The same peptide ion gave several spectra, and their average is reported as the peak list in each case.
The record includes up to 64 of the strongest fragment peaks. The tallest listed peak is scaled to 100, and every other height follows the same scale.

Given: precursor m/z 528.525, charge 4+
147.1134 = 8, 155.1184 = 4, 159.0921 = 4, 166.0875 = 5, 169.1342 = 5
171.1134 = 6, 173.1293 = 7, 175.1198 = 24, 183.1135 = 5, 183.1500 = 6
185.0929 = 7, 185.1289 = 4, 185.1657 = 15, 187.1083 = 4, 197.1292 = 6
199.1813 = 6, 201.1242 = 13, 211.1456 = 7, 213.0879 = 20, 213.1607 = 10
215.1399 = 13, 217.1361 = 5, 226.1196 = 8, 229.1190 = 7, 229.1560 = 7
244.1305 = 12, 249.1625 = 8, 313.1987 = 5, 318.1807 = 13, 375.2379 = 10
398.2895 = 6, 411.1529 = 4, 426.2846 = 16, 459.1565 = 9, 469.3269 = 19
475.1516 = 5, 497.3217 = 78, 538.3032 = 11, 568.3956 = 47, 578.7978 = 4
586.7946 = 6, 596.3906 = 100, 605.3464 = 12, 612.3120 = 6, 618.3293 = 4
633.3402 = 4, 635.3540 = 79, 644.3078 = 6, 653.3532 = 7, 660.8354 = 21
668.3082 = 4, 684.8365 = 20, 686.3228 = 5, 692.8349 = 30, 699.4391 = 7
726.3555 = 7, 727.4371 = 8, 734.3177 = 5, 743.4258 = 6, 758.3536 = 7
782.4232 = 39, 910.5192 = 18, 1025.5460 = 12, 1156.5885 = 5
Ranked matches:
  RGVLAVMPDM[Oxidation]DKFPYTVR [0.55]
  RGVLAVM[Oxidation]PDMDKFPYTVR [0.40]
Protein: Polyribonucleotide nucleotidyltransferase (pnp, P05055); Residues: 409-426; Protein's organism: Escherichia coli
Annotated peaks, taking the likeliest candidate: 596.39: b6, 635.35: y5, 497.32: b5, 568.40: a6, 782.42: y6, 692.83: y11++, 175.12: y1, 660.84: y11-CH4SO++, 213.09: int. PD, 469.33: a5, 910.52: y7, 426.28: b4, 185.17: int. VL-CO, 201.12: int. TV, 318.18: y5++, 244.13: int. DK, 1025.55: y8, 538.30: y4, 213.16: int. VL, 375.24: y3, 727.44: b7, 249.16: b5++, 185.09: int. PD-CO, 699.44: a7, 758.35: y12++, 173.13: int. TV-CO, 726.36: y12-CH4SO++, 644.31: y10++, 171.11: int. AV, 612.31: y10-CH4SO++, 586.79: y9++, 398.29: a4, 183.11: int. TV-H2O, 313.20: b3, 475.15: int. PDM[Oxidation]D, 185.13: int. LA, 618.33: y5-NH3

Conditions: This one is from Escherichia coli. MS/MS fragmentation: HCD.